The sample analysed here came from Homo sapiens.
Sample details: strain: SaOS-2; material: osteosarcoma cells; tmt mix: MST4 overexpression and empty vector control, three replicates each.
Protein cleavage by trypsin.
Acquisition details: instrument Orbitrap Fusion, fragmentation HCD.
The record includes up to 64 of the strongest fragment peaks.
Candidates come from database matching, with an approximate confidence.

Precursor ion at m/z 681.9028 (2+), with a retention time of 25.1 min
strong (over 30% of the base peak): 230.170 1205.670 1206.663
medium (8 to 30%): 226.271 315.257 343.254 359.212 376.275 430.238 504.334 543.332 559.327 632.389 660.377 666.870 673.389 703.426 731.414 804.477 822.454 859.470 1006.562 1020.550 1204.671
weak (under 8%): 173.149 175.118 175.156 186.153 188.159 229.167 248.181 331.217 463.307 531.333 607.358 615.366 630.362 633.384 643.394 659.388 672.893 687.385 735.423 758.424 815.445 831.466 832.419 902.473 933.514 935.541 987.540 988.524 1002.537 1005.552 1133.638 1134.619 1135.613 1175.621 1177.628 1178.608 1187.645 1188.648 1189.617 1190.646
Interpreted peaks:
y1	376.28
y2	504.33
y3	632.39
y4	703.43
y5	804.48
y6	933.51
y7	1020.55
b1	343.25
b3	559.33
b4	660.38
b5	731.41
b6	859.47
b7	987.54
y3-17	615.37
y7-18	1002.54
a1	315.26
a3	531.33
prec-18^2	672.89
prec-17^2	673.39
whole tag	230.17
Best match: [TMT6plex]-ISETAQQK[TMT6plex]
Probability correct: 99%
Explained intensity: 48%; Bonds covered: 7 of 7; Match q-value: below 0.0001; Precursor neutral mass: 1361.791 Da; Order taken from the database: none